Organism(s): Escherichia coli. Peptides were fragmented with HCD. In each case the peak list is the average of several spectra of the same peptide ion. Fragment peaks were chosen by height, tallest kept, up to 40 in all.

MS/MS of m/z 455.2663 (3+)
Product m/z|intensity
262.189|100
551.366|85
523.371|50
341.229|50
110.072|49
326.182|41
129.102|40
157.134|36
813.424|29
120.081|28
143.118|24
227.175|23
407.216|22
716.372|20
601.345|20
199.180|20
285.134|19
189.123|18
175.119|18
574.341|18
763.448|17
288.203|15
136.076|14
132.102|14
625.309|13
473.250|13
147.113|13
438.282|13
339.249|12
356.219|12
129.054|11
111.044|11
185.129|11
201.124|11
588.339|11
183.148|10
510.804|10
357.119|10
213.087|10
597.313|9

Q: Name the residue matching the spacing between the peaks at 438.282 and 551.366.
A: The interval measures 113.084 and matches leucine or isoleucine (L/I), residue mass 113.084.

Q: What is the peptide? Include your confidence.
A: ALRPLPDKFHGL
Certainty: very high

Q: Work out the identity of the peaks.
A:
110.072 → imm H
120.081 → imm F
132.102 → y1
157.134 → a2
185.129 → b2
189.123 → y2
213.087 → int(PD)
285.134 → int(FH)
326.182 → y3
341.229 → b3
407.216 → y7^2
438.282 → b4
473.250 → y4
510.804 → b9-H2O^2
523.371 → a5
551.366 → b5
588.339 → b10^2
601.345 → y5
625.309 → int(PDKFH)
716.372 → y6
763.448 → b7
813.424 → y7